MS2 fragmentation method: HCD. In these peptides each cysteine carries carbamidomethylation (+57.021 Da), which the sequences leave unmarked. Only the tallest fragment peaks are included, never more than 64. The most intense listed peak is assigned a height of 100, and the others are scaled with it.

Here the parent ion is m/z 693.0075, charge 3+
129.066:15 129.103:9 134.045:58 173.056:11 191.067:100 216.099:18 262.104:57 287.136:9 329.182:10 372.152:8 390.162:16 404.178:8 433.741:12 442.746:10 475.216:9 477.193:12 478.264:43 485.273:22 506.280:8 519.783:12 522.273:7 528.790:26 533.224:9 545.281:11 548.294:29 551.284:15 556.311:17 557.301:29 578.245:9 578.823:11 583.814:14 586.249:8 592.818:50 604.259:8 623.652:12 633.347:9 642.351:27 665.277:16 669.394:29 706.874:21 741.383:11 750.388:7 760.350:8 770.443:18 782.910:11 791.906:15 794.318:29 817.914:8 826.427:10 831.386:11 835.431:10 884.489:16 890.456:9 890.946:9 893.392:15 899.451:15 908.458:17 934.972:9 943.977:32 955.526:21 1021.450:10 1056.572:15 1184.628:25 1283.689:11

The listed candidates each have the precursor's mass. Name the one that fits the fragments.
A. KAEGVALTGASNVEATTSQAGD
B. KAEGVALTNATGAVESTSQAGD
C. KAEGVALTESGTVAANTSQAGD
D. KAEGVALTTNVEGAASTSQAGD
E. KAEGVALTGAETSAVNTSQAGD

Final answer: B, KAEGVALTNATGAVESTSQAGD.

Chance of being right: 99%
Interpreted peaks: 134.045 (y1), 191.067 (y2), 262.104 (y3), 390.162 (y4), 477.193 (y5), 578.245 (y6), 665.277 (y7), 794.318 (y8), 893.392 (y9), 1021.450 (y11), 329.182 (b3), 485.273 (b5), 556.311 (b6), 669.394 (b7), 770.443 (b8), 884.489 (b9), 442.746 (b9++), 955.526 (b10), 478.264 (b10++), 1056.572 (b11), 528.790 (b11++), 557.301 (b12++), 1184.628 (b13), 592.818 (b13++), 1283.689 (b14), 642.351 (b14++), 706.874 (b15++), 750.388 (b16++), 908.458 (b19++), 943.977 (b20++), 173.056 (y2-H2O), 372.152 (y4-H2O), 433.741 (b9-H2O++), 519.783 (b11-H2O++), 548.294 (b12-H2O++), 583.814 (b13-H2O++), 633.347 (b14-H2O++), 741.383 (b16-H2O++), 791.906 (b17-H2O++), 835.431 (b18-H2O++), 899.451 (b19-H2O++), 934.972 (b20-H2O++), 129.066 (int. GA), 216.099 (int. TN), 287.136 (int. TNA), 404.178 (int. STSQ)